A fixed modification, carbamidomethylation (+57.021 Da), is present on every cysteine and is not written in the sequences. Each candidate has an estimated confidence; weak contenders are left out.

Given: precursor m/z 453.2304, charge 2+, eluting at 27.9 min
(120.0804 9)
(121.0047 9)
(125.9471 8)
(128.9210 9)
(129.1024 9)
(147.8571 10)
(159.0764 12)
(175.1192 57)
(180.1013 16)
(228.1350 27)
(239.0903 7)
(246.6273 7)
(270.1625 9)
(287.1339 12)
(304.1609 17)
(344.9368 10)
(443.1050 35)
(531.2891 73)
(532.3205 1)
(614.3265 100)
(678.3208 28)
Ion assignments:
175.1192: y1
228.1350: b3
287.1339: y2-17
304.1609: y2
531.2891: y4
614.3265: y5-64
678.3208: y5
Assignment: GGLM[+15.9949]NIER
Probability: 0.98
Other candidates: none found
Mods: oxidation on M4
Calculated monoisotopic mass: 904.4437 Da
Precursor mass error: +2.9 ppm
Explained intensity: 67%
Cleavages seen: 4 of 7
Order not shown by the fragments: G1-L3, N5-I6

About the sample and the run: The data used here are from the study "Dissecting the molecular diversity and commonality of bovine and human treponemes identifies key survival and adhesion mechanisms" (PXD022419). Recorded for this sample: material: cell pellet. Digestion of the proteins employed trypsin. Spectrometer: Q Exactive.